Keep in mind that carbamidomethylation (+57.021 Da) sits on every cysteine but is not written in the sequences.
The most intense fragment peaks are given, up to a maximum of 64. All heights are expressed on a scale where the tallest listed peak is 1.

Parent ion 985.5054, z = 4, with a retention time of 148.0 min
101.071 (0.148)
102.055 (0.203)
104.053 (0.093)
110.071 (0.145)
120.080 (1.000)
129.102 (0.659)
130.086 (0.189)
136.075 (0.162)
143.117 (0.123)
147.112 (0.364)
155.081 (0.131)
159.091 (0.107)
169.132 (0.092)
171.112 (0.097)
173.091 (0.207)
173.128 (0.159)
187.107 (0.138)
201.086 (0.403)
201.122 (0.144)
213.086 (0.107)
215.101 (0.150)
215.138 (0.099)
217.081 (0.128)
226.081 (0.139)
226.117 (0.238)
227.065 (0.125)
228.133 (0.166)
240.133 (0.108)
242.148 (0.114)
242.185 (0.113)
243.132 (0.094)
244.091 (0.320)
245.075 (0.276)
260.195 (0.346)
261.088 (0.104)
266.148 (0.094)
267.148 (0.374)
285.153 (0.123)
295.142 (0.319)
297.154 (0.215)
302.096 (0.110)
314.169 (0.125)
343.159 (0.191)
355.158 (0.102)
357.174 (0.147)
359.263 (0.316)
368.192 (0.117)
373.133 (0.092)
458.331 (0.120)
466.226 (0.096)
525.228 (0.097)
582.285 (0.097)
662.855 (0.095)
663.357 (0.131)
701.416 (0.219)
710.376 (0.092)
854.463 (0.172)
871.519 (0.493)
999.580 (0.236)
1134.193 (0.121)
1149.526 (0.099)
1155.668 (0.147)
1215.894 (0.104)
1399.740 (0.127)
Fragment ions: 147.112 [y1+ +K] | 260.195 [y2+ +L] | 359.263 [y3+ +V] | 458.331 [y4+ +V] | 701.416 [y6+ +NE] | 871.519 [y8+ +GI] | 999.580 [y9+ +Q] | 1155.668 [y11+ +GV] | 1399.740 [y13+ +DE] | 201.086 [b2+ +EA] | 314.169 [b3+ +L] | 662.855 [b13++] | 854.463 [b17++] | 129.102 [y1-H2O+] | 130.086 [y1-NH3+] | 242.185 [y2-H2O+] | 102.055 [a1+] | 173.091 [a2+] | 242.148 [int AAV] | 285.153 [int GNI] | 297.154 [int PQA] | 302.096 [int DEG] | 343.159 [int NEV] | 357.174 [int IQD] | 368.192 [int PQAA] | 373.133 [int QDE] | 582.285 [int PQAAVD] | 101.071 [imm(Q)] | 104.053 [imm(M)] | 663.357 [b13++ 13C]
First choice: EALSTLKPQAAVDVGNIQDEMETVDEGVQGINEVVLK
Confidence: 0.90
Not ruled out: nothing close
Molecular formula: C168H280N44O62S; Mass error: +2.4 ppm

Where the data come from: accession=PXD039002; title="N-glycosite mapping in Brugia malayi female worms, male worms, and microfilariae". The origin of the sample is Brugia malayi. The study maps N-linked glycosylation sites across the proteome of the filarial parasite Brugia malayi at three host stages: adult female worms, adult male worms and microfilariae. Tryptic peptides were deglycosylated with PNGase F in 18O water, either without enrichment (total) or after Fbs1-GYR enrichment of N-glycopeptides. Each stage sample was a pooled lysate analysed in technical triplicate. enzyme=trypsin. The peptide ions were fragmented by HCD; the mass spectrometer was Q Exactive.